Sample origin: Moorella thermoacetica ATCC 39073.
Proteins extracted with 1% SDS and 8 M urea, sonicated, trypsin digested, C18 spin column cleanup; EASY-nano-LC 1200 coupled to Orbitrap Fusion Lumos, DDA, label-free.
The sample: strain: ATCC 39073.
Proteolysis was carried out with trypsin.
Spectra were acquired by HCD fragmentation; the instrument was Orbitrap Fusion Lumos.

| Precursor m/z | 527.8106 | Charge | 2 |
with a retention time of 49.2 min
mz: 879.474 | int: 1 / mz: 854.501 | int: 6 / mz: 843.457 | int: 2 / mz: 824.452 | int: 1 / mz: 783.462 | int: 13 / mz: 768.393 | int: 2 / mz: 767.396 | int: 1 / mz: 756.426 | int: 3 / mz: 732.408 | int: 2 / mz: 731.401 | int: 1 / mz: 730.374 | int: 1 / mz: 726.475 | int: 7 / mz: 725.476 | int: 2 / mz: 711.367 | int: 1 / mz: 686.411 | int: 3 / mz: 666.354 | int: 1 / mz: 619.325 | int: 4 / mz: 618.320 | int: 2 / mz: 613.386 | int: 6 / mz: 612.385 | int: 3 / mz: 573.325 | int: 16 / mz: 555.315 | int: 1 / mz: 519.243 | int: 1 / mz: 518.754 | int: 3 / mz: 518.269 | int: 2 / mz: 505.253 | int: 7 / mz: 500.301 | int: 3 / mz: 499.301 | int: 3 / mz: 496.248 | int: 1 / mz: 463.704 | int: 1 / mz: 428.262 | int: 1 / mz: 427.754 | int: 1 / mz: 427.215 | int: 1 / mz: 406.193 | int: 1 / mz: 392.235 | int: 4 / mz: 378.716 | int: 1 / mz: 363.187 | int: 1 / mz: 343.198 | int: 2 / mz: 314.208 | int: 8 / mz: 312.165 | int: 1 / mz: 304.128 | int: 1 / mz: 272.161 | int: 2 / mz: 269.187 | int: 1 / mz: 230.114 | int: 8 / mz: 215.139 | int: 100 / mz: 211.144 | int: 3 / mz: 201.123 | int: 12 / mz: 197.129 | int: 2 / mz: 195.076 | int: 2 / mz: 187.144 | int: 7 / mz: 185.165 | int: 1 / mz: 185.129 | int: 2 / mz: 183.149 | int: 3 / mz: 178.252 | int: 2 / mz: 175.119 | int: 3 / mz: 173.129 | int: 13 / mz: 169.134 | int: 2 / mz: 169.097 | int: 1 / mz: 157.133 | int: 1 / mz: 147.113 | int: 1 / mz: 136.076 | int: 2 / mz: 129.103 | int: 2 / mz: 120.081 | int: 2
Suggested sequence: SLAPLPLSEK
Reliability: firm
Molecular formula: C48H83N11O15; Explained intensity: 25%; Bonds covered: 6 of 9; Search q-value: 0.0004
Labelled peaks:
129.103 → y1-H2O
147.113 → y1
173.129 → a2
201.123 → b2
272.161 → b3
363.187 → y3
392.235 → y7²⁺
427.754 → y8²⁺
555.315 → y5-H2O
573.325 → y5
686.411 → y6
783.462 → y7
854.501 → y8